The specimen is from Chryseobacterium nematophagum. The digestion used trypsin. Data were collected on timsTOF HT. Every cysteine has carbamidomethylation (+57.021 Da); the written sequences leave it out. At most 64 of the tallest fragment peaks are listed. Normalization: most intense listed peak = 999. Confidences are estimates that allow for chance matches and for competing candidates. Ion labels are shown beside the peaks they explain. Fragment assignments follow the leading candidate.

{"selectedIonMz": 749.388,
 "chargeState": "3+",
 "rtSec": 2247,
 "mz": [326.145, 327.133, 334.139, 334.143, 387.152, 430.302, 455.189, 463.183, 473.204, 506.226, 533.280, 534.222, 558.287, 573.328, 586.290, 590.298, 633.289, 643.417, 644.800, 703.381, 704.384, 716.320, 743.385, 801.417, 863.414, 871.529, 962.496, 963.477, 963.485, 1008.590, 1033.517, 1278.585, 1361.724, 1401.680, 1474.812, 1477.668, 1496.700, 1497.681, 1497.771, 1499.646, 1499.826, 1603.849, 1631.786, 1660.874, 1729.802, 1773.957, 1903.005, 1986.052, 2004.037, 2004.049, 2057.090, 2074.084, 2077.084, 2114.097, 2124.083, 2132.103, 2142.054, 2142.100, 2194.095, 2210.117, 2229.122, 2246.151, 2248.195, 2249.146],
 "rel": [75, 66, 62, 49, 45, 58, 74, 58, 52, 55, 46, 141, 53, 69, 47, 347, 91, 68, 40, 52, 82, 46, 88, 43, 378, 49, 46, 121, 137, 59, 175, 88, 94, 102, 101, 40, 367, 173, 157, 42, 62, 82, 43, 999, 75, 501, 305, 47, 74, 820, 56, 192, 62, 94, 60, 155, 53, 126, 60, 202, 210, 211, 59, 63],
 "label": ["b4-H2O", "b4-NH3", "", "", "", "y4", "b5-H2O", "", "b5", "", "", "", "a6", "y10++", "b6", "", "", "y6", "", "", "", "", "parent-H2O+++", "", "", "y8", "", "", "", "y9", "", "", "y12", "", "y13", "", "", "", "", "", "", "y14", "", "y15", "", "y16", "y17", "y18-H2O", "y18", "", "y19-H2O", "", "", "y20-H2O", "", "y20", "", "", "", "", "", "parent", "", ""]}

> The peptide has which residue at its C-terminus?
Lysine, i.e. K.

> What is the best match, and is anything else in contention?
NGATEIGELSEHHVENVGLLK
Match probability: 99%
Further peaks fit a co-eluting peptide: FADEAVCIGPAMSK [z=2] - b3 334.143, b4 463.183, y5 533.280, b5 534.222, y6 590.298, b6 633.289, y7 703.381, y8 863.414, y10 1033.517